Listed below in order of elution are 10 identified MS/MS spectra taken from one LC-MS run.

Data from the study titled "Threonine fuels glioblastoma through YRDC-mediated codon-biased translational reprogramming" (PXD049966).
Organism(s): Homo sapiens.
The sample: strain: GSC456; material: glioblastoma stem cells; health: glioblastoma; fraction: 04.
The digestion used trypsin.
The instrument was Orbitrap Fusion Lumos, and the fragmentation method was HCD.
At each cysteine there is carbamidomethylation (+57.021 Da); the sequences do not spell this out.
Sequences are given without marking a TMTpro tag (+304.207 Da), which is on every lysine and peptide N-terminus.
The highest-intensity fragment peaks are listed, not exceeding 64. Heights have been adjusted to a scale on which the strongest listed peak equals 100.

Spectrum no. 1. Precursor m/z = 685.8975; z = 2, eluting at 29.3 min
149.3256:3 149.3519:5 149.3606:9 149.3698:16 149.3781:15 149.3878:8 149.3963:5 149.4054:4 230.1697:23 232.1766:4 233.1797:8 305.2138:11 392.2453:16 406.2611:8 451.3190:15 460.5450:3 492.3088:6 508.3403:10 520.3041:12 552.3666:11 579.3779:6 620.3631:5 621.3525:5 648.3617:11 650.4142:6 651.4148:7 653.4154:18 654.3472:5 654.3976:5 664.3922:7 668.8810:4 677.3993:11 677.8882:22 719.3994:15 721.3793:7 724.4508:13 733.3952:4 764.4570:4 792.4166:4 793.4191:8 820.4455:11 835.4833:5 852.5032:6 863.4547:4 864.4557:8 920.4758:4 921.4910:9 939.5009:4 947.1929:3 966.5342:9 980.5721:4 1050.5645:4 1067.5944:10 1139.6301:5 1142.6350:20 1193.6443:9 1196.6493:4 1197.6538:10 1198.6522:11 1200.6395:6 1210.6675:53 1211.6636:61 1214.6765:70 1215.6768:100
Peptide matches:
* TNSNAAGK (confidence 0.90)
Peak identities:
451.3190,y1
520.3041,b2
305.2138,cleaved tag
508.3403,y2
406.2611,b1
721.3793,b4
650.4142,y4
579.3779,y3
492.3088,a2
863.4547,b6
764.4570,y5
792.4166,b5
920.4758,b7

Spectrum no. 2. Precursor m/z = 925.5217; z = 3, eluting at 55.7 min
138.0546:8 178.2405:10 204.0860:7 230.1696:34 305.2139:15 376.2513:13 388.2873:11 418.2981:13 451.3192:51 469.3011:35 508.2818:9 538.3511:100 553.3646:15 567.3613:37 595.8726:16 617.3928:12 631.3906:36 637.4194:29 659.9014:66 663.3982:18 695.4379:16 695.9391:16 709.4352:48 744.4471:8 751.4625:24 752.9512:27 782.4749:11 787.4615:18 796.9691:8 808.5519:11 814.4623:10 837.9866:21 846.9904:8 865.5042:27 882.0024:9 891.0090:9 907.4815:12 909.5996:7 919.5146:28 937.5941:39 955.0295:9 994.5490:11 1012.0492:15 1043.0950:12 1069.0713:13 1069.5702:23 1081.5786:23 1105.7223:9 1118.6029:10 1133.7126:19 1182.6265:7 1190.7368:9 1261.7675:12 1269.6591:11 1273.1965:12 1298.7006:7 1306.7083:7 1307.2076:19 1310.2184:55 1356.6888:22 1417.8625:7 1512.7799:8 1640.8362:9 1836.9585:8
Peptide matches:
* AKEPVGAGVSSTSENNVSK picked at isotope +1 (confidence 0.99)
Peak identities:
538.3511,y2
659.9014,b8²⁺
451.3192,y1
709.4352,b9²⁺
937.5941,b3
567.3613,b5²⁺
631.3906,b7²⁺
469.3011,b3²⁺
637.4194,y3
919.5146,precursor-NH3³⁺
865.5042,y5
752.9512,b10²⁺
751.4625,y4
1081.5786,y7
1069.5702,b16²⁺ iso1
1356.6888,y10
837.9866,b12-H2O²⁺
1133.7126,b5
787.4615,b11-H2O²⁺
595.8726,b6²⁺
305.2139,cleaved tag
1012.0492,b15²⁺
376.2513,b1
1069.0713,b16²⁺
1261.7675,b7
1269.6591,y9
808.5519,b2
994.5490,y6
1118.6029,b17²⁺
1640.8362,y14
1105.7223,a5
955.0295,b14²⁺
1190.7368,b6
1512.7799,y12
846.9904,b12²⁺
1836.9585,y16
1417.8625,b9
909.5996,a3
1182.6265,y8

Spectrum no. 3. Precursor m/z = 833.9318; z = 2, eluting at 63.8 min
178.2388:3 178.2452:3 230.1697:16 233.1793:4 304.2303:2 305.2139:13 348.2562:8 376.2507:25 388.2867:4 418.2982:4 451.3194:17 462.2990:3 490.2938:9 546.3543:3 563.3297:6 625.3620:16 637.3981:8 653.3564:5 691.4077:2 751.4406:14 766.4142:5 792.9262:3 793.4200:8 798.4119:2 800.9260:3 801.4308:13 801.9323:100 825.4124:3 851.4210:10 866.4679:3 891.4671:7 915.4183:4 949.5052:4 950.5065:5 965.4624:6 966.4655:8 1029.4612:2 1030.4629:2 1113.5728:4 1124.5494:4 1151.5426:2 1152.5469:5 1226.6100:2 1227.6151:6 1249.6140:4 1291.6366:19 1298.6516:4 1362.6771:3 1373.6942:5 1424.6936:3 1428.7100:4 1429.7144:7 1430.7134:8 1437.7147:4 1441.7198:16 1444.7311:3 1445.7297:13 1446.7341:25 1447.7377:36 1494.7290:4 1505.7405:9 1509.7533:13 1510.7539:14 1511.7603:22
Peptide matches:
* ANYM(+15.99)DNWK picked at isotope +1 (confidence 0.99)
Peak identities:
801.9323,precursor-CH4SO²⁺ iso1
376.2507,b1
451.3194,y1
625.3620,a3
751.4406,y3
305.2139,cleaved tag
801.4308,precursor-CH4SO²⁺
851.4210,b5-CH4SO
490.2938,b2
637.3981,y2
348.2562,a1
966.4655,b6-CH4SO iso1
965.4624,b6-CH4SO
1227.6151,y7-CH4SO iso1
1152.5469,b7-CH4SO iso1
950.5065,y5-CH4SO iso1
653.3564,b3
949.5052,y5-CH4SO
915.4183,b5
866.4679,y4
462.2990,a2
1151.5426,b7-CH4SO
1226.6100,y7-CH4SO
1030.4629,b6 iso1
1029.4612,b6

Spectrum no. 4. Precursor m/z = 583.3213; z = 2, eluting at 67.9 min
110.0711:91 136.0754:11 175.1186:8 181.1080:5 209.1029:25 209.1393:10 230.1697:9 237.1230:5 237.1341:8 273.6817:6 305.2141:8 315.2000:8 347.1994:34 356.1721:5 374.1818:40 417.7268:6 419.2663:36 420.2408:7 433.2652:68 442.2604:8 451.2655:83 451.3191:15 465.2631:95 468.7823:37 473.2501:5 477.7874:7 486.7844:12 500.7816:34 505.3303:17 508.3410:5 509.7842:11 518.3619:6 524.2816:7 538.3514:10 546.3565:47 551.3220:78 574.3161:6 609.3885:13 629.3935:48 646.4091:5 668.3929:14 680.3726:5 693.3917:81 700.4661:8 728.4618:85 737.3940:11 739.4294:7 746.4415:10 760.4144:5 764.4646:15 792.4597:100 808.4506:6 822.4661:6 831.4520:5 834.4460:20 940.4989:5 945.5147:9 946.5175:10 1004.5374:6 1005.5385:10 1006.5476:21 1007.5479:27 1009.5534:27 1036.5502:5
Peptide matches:
* QLM(+15.99)VHAF (confidence 0.99)
Peak identities:
792.4597,b4
465.2631,b5²⁺
110.0711,imm. H
728.4618,b4-CH4SO
693.3917,b3
551.3220,precursor-CH4SO²⁺
629.3935,b3-CH4SO
546.3565,b2
374.1818,y3
500.7816,b6²⁺
209.1029,int HA
764.4646,a4
209.1393,int VH-CO
305.2141,cleaved tag
237.1341,int VH
574.3161,precursor-H2O²⁺
518.3619,a2
181.1080,int HA-CO
473.2501,y4
356.1721,y3-H2O
237.1230,y2

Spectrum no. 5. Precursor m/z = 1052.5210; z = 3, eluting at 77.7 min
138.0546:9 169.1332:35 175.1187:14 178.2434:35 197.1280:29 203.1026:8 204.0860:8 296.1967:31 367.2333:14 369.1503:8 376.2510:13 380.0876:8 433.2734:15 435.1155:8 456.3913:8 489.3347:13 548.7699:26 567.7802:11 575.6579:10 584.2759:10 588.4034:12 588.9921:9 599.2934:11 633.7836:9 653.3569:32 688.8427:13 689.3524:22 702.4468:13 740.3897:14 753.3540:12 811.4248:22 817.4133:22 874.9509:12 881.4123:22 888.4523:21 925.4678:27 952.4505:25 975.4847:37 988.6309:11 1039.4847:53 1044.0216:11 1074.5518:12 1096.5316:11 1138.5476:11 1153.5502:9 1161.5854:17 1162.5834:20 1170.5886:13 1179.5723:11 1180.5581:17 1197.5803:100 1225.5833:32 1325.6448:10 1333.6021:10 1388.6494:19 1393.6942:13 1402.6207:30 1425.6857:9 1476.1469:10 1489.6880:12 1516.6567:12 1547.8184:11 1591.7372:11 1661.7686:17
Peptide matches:
* QGYSANNGTPVVATTYSVSAQSSM(+15.99)SGIR picked at isotope +2 (confidence 0.99)
Peak identities:
1197.5803,b9
1039.4847,y10
975.4847,y10-CH4SO
169.1332,int PV-CO
1225.5833,y12
653.3569,b3
296.1967,int PVV
197.1280,int PV
925.4678,b6
952.4505,y9
881.4123,y8
689.3524,y7-CH4SO
817.4133,y8-CH4SO
811.4248,b5
888.4523,y9-CH4SO
1162.5834,y12-CH4SO iso1
1388.6494,y13
1161.5854,y12-CH4SO
1661.7686,y16
1180.5581,b9-NH3
433.2734,b1
740.3897,b4
367.2333,int PVVA
175.1187,y1
1393.6942,b11
753.3540,y7
1489.6880,y14
1074.5518,y11-CH4SO
1179.5723,b9-H2O
1138.5476,y11
1096.5316,b8
1425.6857,y14-CH4SO
203.1026,int TT

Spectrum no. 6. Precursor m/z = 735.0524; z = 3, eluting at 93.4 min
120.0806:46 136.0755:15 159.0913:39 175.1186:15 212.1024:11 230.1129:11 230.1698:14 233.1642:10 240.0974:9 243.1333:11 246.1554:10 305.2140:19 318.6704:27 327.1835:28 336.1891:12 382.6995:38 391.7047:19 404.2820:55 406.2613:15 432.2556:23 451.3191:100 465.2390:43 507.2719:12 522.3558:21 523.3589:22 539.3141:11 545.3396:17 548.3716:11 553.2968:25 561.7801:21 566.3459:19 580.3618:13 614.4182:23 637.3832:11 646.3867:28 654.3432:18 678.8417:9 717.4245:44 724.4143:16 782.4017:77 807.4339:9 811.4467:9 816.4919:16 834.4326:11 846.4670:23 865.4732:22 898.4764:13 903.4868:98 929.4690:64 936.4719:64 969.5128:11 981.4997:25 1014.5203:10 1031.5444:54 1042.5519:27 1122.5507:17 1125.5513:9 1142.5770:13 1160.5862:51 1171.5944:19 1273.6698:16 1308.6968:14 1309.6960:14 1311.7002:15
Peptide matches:
* TM(+15.99)TQFLEQGEATLSVAR picked at isotope +1 (confidence 0.99)
Peak identities:
903.4868,y9
782.4017,b4
929.4690,b5
1031.5444,y10
1160.5862,y11
120.0806,imm. F
717.4245,y7
646.3867,y6
1042.5519,b6
553.2968,b2
432.2556,y4
846.4670,y8
865.4732,b5-CH4SO
305.2140,cleaved tag
1171.5944,b7
654.3432,b3
545.3396,y5
1273.6698,y12
406.2613,b1
175.1186,y1
1142.5770,y11-H2O
507.2719,y10-H2O²⁺
212.1024,int TQ-H2O
243.1333,int LE
230.1129,int TQ
1014.5203,y10-NH3
246.1554,y2

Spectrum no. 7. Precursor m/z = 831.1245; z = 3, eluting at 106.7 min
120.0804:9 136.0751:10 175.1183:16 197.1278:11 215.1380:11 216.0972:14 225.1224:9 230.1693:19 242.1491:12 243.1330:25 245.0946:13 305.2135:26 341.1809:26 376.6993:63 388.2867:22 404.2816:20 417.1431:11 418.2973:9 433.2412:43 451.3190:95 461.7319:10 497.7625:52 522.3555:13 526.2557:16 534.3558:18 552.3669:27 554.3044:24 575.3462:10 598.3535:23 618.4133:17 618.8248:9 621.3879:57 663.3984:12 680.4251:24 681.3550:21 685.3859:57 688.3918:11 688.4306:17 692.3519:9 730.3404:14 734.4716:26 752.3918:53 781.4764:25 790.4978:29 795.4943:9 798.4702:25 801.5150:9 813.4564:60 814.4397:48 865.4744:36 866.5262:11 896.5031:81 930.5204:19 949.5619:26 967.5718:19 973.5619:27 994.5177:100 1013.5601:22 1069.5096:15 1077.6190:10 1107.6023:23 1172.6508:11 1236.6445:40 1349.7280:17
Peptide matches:
* VTLYDPM(+15.99)N(+0.98)GVLTSVQTK (confidence 0.90)
Peak identities:
451.3190,y1
896.5031,b5
552.3669,y2
949.5619,y6-H2O
305.2135,cleaved tag
781.4764,b4
680.4251,y3
404.2816,b1
967.5718,y6
534.3558,y2-H2O
618.4133,b3
663.3984,y3-NH3
866.5262,y5
417.1431,int PM(+15.99)N(+0.98)G
136.0751,imm. Y

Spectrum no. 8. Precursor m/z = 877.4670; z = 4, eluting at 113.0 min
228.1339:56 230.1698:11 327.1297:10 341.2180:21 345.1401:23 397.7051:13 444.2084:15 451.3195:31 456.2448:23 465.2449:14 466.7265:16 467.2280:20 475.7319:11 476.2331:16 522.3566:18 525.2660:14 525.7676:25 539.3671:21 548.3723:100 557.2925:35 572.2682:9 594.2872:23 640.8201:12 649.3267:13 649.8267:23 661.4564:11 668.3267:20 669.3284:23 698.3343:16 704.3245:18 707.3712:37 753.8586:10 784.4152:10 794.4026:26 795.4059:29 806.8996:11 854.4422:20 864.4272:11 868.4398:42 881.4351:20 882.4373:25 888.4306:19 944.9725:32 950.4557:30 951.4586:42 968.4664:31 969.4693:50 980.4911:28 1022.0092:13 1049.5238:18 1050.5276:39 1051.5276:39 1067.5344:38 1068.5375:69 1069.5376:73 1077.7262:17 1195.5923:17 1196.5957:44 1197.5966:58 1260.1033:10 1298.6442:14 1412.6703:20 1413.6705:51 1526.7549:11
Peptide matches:
* TGASYYGEQTLHYIATNGESAVVQLPK picked at isotope +1 (confidence 0.90)
Peak identities:
548.3723,y2
944.9725,b14²⁺
451.3195,y1
980.4911,b15²⁺
888.4306,b13²⁺
1022.0092,b16-H2O²⁺
806.8996,b12²⁺
661.4564,y3
784.4152,b5
1260.1033,b21²⁺

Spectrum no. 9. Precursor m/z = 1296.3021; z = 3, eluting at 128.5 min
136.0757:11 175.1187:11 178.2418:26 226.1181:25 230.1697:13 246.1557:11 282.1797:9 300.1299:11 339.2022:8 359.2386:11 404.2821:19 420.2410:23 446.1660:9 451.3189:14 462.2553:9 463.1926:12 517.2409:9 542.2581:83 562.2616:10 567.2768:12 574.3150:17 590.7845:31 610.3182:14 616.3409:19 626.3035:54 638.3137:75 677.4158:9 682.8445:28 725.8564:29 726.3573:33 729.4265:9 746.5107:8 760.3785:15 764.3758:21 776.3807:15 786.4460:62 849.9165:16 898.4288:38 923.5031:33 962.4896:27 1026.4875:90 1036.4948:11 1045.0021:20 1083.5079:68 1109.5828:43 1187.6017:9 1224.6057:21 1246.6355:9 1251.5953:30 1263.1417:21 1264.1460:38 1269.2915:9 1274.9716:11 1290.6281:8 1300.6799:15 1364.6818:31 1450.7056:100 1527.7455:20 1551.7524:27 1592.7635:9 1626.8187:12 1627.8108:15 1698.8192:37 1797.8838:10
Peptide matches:
* DM(+15.99)APYQGPALYVYNNAVFTPEDWHGIQEIAR picked at isotope +1 (confidence 0.99)
Peak identities:
1450.7056,y12
1026.4875,b6
638.3137,b3
1083.5079,b7
786.4460,y7
1109.5828,y9
898.4288,b5
1698.8192,y14
923.5031,y8
726.3573,y12²⁺ iso1
1364.6818,b10
1251.5953,b9
725.8564,y12²⁺
962.4896,b6-CH4SO
1551.7524,y13
226.1181,int GPA
420.2410,b1
1224.6057,y10
1527.7455,b11
616.3409,y5
574.3150,b3-CH4SO
849.9165,y14²⁺
776.3807,y13²⁺
1300.6799,b10-CH4SO
1627.8108,b12 iso1
610.3182,a3
463.1926,int YNNA
1626.8187,b12
567.2768,b2
175.1187,y1
246.1557,y2
136.0757,imm. Y
300.1299,int NNA
359.2386,y3
1797.8838,y15
1187.6017,b9-CH4SO
282.1797,int PAL
462.2553,y8²⁺
729.4265,y6
339.2022,int GPAL

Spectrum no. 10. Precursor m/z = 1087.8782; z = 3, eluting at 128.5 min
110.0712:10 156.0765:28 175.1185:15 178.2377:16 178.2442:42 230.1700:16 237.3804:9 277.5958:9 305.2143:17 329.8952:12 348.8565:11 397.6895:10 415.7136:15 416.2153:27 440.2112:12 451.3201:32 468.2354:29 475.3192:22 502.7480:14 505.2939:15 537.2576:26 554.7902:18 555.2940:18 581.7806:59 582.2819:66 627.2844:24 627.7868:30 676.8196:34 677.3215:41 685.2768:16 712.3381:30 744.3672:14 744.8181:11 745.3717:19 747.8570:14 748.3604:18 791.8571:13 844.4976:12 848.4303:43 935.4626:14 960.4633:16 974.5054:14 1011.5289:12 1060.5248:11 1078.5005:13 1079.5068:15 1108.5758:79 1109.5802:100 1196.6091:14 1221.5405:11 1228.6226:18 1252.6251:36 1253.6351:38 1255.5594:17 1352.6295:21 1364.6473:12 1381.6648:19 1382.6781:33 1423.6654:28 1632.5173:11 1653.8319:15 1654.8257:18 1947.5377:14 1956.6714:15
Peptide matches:
* DTPTESSCAVAAIGTLEGSPPGISTSFFR picked at isotope +2 (confidence 0.90)
Peak identities:
1109.5802,y10 iso1
1108.5758,y10
848.4303,b5
1253.6351,y12 iso1
1252.6251,y12
1382.6781,y13 iso1
1423.6654,b11
1352.6295,b10
1381.6648,y13
745.3717,y6 iso1
555.2940,y10²⁺ iso1
554.7902,y10²⁺
305.2143,cleaved tag
175.1185,y1
744.3672,y6
935.4626,b6
1011.5289,y9
1364.6473,y13-NH3